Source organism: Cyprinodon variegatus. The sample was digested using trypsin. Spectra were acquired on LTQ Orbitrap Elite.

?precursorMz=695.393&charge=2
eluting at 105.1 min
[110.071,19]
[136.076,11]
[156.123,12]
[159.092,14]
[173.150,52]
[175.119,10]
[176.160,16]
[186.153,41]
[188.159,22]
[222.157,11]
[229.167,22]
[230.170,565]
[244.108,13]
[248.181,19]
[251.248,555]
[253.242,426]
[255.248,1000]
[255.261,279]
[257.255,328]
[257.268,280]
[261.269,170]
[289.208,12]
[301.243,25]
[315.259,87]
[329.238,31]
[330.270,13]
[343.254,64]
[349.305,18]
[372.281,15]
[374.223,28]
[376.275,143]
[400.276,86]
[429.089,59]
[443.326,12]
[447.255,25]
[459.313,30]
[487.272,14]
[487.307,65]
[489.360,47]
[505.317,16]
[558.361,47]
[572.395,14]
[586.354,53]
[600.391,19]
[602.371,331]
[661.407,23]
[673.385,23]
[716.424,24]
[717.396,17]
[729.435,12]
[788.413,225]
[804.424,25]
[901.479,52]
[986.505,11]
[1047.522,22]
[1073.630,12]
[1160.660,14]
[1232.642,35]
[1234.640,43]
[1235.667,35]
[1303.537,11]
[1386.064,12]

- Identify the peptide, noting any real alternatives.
  [+229.1629]-LGWSDPEK[+229.1629]
Estimated confidence: near certain

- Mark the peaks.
  376.28  y1
505.32  y2
602.37  y3
717.40  y4
804.42  y5
1047.52  y7
343.25  b1
400.28  b2
586.35  b3
673.39  b4
788.41  b5
487.31  y2-18
315.26  a1
372.28  a2
558.36  a3
159.09  imm(W)
230.17  tag ion
Likely also present: [+229.1629]-SGLIEGDLK[+229.1629], charge 2, m/z 695.42; its peaks: b2 374.22, y2 489.36, b4 600.39, y4 661.41, b5 729.44, b7 901.48